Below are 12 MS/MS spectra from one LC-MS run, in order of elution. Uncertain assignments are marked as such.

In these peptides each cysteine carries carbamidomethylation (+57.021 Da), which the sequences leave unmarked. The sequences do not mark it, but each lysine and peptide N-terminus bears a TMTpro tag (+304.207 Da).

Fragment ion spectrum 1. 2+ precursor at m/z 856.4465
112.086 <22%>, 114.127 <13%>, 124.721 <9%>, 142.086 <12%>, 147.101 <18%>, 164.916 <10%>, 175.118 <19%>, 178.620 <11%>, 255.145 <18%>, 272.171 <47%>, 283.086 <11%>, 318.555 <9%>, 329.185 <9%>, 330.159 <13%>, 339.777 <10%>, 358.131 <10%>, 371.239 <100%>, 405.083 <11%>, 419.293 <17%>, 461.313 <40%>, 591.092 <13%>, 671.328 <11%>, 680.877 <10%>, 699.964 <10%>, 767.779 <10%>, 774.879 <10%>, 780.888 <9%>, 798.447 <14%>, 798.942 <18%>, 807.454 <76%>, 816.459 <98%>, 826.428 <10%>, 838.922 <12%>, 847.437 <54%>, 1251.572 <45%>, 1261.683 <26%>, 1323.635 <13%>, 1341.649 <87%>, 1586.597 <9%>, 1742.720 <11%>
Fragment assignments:
112.086: Imm-R-NH3
175.118: y1
255.145: y2-NH3
272.171: y2
371.239: y3
461.313: b1
671.328: b9(2+)
807.454: prec-H3PO4(2+)
847.437: prec-H2O(2+)
1251.572: y11
1323.635: b9-H2O
1341.649: b9
Top candidate: RPGPGTLY[Phospho]DVPR - 0.90

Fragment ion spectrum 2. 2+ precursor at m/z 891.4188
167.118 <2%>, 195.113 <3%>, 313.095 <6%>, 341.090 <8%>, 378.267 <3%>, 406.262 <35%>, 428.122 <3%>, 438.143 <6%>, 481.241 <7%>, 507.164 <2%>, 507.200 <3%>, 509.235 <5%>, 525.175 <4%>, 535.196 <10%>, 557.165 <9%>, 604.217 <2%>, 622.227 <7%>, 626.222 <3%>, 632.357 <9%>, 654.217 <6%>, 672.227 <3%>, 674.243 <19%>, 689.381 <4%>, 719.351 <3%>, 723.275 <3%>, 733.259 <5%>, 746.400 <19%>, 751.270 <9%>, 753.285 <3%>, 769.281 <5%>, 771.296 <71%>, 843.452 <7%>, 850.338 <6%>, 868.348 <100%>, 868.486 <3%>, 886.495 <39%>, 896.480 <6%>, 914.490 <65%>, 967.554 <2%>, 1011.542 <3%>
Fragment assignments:
167.118: internal PP-CO
195.113: internal PP
313.095: internal PY[Phospho]-CO
341.090: internal PY[Phospho]
378.267: a1
406.262: b1
428.122: internal PY[Phospho]S
438.143: internal PPY[Phospho]
509.235: internal PEGGPA
525.175: internal PPY[Phospho]S
535.196: internal PPPY[Phospho]
557.165: internal PY[Phospho]SE
622.227: internal PPPY[Phospho]S
632.357: b3
654.217: internal PPY[Phospho]SE
674.243: y5
689.381: b4
746.400: b5
751.270: internal PPPY[Phospho]SE
753.285: y6-H2O
771.296: y6
843.452: b6
850.338: y7-H2O
868.348: y7
886.495: a7
896.480: b7-H2O
914.490: b7
1011.542: b8
Top candidate: TPEGGPAPPPY[Phospho]SEV - 0.99

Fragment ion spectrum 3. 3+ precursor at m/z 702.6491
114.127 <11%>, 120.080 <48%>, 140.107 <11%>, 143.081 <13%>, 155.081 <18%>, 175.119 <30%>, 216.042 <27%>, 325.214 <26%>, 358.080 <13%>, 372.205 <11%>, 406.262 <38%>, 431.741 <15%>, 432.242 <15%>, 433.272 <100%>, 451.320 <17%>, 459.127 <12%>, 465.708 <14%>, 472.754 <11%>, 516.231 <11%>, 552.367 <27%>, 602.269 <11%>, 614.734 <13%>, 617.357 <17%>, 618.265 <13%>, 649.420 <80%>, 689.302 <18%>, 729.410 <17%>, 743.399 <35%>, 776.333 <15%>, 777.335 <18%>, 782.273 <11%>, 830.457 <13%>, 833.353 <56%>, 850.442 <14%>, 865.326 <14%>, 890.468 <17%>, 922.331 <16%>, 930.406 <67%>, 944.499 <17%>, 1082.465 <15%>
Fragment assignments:
120.080: Imm-F
155.081: internal PG
175.119: y1
216.042: Imm-Y(ph)
433.272: b1
459.127: internal SGS[Phospho]F
465.708: y8(2+)
516.231: y9(2+)
617.357: b3
618.265: y4
689.302: y5
743.399: b5-H3PO4
776.333: y6
833.353: y7
890.468: b6-H3PO4
930.406: y8
Top candidate: QPSGS[Phospho]FSTPGSATY[Phospho]VR - 0.85; QPS[Phospho]GSFSTPGSATY[Phospho]VR - 0.05
Localization is not certain.

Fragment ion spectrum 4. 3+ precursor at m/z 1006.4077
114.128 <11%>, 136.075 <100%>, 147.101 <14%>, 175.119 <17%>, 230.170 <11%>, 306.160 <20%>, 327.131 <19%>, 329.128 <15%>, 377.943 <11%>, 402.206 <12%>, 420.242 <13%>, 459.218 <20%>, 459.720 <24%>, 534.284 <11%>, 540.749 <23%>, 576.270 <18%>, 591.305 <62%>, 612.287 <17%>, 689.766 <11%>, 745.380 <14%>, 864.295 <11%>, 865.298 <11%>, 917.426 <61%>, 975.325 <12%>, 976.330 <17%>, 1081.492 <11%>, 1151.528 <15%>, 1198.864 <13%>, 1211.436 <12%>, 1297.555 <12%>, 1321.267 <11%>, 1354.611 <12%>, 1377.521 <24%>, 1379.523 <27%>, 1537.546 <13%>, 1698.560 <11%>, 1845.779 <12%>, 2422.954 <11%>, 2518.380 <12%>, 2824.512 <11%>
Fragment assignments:
136.075: Imm-Y
175.119: y1
306.160: y2
327.131: internal PGGD
329.128: internal ACP
420.242: b1
534.284: b3
591.305: b4
745.380: b6
864.295: y6
865.298: y6 isotope
917.426: b8
975.325: y7-NH3
1151.528: b10
Top candidate: DGGGPGGDYAAMGACPASEQGY[Phospho]EEMR - 0.90

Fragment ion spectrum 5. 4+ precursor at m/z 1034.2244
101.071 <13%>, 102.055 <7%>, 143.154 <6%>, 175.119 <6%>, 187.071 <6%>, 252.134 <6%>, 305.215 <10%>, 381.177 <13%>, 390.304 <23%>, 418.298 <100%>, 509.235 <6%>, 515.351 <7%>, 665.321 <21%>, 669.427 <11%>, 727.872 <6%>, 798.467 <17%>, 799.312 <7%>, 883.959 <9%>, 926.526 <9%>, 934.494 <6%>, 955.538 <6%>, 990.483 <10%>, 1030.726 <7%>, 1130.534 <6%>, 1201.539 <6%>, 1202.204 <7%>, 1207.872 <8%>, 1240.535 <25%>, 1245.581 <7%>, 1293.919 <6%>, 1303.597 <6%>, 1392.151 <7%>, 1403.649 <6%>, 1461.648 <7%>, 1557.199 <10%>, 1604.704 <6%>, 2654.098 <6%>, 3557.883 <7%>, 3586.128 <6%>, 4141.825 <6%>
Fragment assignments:
101.071: Imm-Q
102.055: Imm-E
175.119: y1
187.071: internal GE
252.134: internal PPG
305.215: intact tag
381.177: internal PPGE
390.304: a1
418.298: b1
509.235: internal PPGEQ
515.351: b2
665.321: y6
669.427: b4
798.467: b5
883.959: y16-NH3(2+)
926.526: b6
990.483: y9
Top candidate: LPPGEQCEGEEDTEY[Phospho]MTPSSRPLRPLDTSQSSR - 0.55; LPPGEQCEGEEDTEYMT[Phospho]PSSRPLRPLDTSQSSR - 0.15; LPPGEQCEGEEDT[Phospho]EYMTPSSRPLRPLDTSQSSR - 0.05; LPPGEQCEGEEDTEYMTPSS[Phospho]RPLRPLDTSQSSR - 0.05; another sequence or form - 0.20
Localization is not certain.

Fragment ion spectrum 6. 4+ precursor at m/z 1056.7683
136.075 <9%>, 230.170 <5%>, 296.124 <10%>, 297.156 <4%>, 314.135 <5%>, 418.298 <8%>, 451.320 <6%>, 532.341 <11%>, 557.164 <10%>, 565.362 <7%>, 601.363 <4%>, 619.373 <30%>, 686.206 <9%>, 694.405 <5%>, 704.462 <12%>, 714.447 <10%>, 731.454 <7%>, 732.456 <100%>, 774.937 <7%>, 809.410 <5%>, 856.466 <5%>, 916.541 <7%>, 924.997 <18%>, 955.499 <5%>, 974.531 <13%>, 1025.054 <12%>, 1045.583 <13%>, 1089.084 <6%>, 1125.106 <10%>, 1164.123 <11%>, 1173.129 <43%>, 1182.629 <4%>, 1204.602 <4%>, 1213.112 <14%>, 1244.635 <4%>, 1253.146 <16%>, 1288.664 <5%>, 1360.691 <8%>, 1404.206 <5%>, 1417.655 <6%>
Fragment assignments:
136.075: Imm-Y
296.124: internal PSE-H2O
297.156: internal PAQ
314.135: internal PSE
418.298: b1
451.320: y1
532.341: b2
557.164: internal PSEY[Phospho]
565.362: y2
601.363: b3-H2O
619.373: b3
686.206: internal PSEY[Phospho]E
694.405: y3
704.462: a4
714.447: b4-H2O
732.456: b4
774.937: y11(2+)
856.466: y12(2+)
916.541: b6
924.997: y13(2+)
955.499: y6
974.531: y14(2+)
1025.054: y15(2+)
1045.583: b7
1089.084: y16(2+)
1164.123: y18-H2O(2+)
1173.129: y18(2+)
1182.629: y8
1244.635: y19-NH3(2+)
1253.146: y19(2+)
1288.664: y20(2+)
1360.691: y22(2+)
1404.206: y23(2+)
1417.655: b9
Top candidate: LNSLPSEY[Phospho]ESGSACPAQTVHYRPINLSSSENK - 0.95

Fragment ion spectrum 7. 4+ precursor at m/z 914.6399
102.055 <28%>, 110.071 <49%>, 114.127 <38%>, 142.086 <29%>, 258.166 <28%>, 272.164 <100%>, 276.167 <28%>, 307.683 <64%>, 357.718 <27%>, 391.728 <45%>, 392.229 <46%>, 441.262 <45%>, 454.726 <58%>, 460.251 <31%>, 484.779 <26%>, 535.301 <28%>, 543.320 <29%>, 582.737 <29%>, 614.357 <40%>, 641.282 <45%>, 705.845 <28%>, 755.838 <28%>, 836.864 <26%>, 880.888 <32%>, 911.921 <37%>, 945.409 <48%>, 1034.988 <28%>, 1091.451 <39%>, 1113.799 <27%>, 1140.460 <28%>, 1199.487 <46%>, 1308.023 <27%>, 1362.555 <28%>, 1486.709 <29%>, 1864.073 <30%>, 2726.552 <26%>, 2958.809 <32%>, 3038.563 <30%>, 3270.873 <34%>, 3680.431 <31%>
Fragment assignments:
102.055: Imm-E
110.071: Imm-H
272.164: b2(2+)
276.167: y2
307.683: b3(2+)
391.728: b5-H3PO4(2+)
441.262: b6-H3PO4(2+)
460.251: y4
484.779: b7-H3PO4(2+)
543.320: b2
614.357: b3
880.888: b13(2+)
945.409: b14(2+)
Top candidate: THAVS[Phospho]VSETDDYAEIIDEEDTY[Phospho]TM[Oxidation]PSTR - 0.85; another sequence or form - 0.15

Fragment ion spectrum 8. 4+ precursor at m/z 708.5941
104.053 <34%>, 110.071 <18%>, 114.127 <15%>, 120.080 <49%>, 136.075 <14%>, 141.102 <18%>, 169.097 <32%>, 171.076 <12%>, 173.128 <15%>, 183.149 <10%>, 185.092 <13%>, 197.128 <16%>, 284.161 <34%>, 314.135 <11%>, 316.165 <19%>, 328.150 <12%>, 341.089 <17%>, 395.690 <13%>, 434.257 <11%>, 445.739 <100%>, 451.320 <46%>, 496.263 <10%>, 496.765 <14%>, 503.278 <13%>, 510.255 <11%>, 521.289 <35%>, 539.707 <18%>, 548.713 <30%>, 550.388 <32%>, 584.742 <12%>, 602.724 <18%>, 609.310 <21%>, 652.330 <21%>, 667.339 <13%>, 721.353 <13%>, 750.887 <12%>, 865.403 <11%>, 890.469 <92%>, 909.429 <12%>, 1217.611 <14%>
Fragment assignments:
104.053: Imm-M
120.080: Imm-F
136.075: Imm-Y
141.102: internal PA-CO
169.097: internal PA
185.092: internal SP
197.128: internal PV
284.161: internal PVS
314.135: internal SPE
316.165: internal PAF
328.150: internal PET
341.089: internal PY[Phospho]
434.257: b1
445.739: y4(2+)
451.320: y1
496.263: y5(2+)
503.278: b2-H2O
510.255: internal PVSPE
521.289: b2
550.388: y2
609.310: y7(2+)
750.887: y10(2+)
890.469: y4
1217.611: y7
Top candidate: ESM[Oxidation]CSTPAFPVSPETPY[Phospho]VK - 0.85; another sequence or form - 0.15

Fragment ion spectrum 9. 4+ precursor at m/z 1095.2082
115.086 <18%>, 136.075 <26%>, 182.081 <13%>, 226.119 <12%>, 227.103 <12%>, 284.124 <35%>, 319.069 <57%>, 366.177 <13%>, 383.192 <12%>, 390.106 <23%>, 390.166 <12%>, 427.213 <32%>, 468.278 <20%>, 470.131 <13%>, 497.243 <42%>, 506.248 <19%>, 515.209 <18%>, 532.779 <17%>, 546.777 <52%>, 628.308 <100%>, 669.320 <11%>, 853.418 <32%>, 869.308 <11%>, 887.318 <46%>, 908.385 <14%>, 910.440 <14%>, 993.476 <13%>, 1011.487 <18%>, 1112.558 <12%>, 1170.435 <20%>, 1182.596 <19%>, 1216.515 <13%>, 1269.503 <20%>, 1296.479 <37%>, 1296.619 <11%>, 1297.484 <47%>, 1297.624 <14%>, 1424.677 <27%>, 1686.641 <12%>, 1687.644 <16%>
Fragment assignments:
136.075: Imm-Y
226.119: internal GAP
284.124: internal PGE
319.069: y2
383.192: internal PGEV
390.106: y3
390.166: internal PEY
468.278: b1
515.209: internal PSGTGD
628.308: b2
853.418: b4
910.440: b5
993.476: b6-H2O
1011.487: b6
1296.479: y10
1296.619: b9
1297.484: y10 isotope
1297.624: b9 isotope
1424.677: b11
Top candidate: YCPQGTVADGAPSGTGDCPDPGEVPEYPPYYQEEAGY[Phospho] - 0.85; another sequence or form - 0.15

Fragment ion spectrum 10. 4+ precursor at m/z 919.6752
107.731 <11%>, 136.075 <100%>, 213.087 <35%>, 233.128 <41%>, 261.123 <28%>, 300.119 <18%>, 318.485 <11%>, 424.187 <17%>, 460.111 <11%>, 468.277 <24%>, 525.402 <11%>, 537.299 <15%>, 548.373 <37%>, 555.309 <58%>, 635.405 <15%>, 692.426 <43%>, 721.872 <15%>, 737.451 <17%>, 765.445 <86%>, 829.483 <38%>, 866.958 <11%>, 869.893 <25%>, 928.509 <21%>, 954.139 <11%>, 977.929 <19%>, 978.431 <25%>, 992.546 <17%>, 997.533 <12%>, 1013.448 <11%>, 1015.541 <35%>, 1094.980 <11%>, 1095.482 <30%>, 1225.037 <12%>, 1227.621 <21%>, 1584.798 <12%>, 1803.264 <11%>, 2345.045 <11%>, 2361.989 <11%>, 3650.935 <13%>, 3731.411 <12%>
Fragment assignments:
136.075: Imm-Y
213.087: internal PD
233.128: internal PY-CO
261.123: internal PY
300.119: internal SPD
424.187: internal PYY
460.111: internal SEY[Phospho]
468.277: b1
537.299: b2-H2O
548.373: y2
555.309: b2
635.405: y3
692.426: y4
737.451: a4
765.445: b4
829.483: y5
869.893: y11(2+)
928.509: b5
977.929: y13(2+)
978.431: y13(2+) isotope
992.546: y6
997.533: b6-H2O
1013.448: y14(2+)
1015.541: b6
1094.980: y15(2+)
1225.037: y17(2+)
1227.621: b8
Top candidate: YSPIYSPDPYYASESEY[Phospho]WTYHGSPK - 0.75; YSPIYSPDPYYASES[Phospho]EYWTYHGSPK - 0.20
Localization is not certain.

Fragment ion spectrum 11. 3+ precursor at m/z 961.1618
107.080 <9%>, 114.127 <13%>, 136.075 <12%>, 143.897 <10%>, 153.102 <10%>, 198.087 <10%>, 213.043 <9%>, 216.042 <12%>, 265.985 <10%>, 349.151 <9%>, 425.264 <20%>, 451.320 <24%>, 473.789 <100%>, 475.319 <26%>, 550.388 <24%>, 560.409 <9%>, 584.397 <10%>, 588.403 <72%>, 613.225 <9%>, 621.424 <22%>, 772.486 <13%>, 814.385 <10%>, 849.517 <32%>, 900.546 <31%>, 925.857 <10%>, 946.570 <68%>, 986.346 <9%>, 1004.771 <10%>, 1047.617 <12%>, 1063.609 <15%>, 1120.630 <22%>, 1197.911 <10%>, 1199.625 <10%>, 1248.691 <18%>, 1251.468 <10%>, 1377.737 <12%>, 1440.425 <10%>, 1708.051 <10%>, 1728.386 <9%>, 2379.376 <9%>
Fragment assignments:
136.075: Imm-Y
216.042: Imm-Y(ph)
349.151: internal QYG
425.264: y5(2+)
451.320: y1
473.789: y6(2+)
475.319: b2
550.388: y2
560.409: a3
588.403: b3
621.424: y3
772.486: b5
849.517: y5
900.546: b6
946.570: y6
1047.617: y7
1063.609: b7
1120.630: b8
1248.691: b9
1377.737: b10
Top candidate: GLLPSQYGQEVY[Phospho]DTPPMAVK - 0.98

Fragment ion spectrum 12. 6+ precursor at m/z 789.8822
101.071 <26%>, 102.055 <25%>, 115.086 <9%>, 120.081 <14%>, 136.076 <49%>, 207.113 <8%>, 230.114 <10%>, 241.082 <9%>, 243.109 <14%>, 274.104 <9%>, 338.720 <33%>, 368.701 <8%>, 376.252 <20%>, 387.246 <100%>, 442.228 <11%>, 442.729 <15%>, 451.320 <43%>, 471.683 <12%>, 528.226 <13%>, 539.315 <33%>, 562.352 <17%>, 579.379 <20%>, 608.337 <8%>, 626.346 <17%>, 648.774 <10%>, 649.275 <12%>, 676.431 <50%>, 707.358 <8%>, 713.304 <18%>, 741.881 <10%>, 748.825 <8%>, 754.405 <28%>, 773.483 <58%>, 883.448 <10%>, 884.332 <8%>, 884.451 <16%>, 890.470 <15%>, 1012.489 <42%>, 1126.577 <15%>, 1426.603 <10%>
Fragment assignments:
101.071: Imm-Q
102.055: Imm-E
120.081: Imm-F
136.076: Imm-Y
230.114: internal TQ
243.109: internal QN
274.104: internal TGD
338.720: y3(2+)
376.252: b1
387.246: y4(2+)
451.320: y1
539.315: b2
562.352: y2-NH3
579.379: y2
608.337: b3-H2O
626.346: b3
676.431: y3
754.405: b4
773.483: y4
883.448: b5
1012.489: b6
Top candidate: AYSQEEITQGFEETGDTLYAPY[Phospho]STHFQLQNQPPQK - 0.20; AYSQEEITQGFEETGDTLY[Phospho]APYSTHFQLQNQPPQK - 0.15; AYSQEEIT[Phospho]QGFEETGDTLYAPYSTHFQLQNQPPQK - 0.15; AYSQEEITQGFEETGDTLYAPYST[Phospho]HFQLQNQPPQK - 0.10; another sequence or form - 0.40
Localization is not certain.

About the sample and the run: Material from Homo sapiens was analysed. The study asks how KRAS-mutant pancreatic cancer cells adapt to (K)RAS inhibitors, using temporal phosphotyrosine profiling after treatment of cell lines and patient-derived models. Treatment time points are multiplexed with TMT, so each run holds several conditions of one model. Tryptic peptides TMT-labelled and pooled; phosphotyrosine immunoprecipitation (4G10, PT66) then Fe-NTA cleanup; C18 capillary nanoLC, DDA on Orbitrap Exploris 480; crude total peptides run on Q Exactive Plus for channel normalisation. The sample: strain: SU.86.86; material: pancreatic cancer cells. Protein digestion was performed with trypsin. The peptide ions were fragmented by HCD; the mass spectrometer was Orbitrap Exploris 480.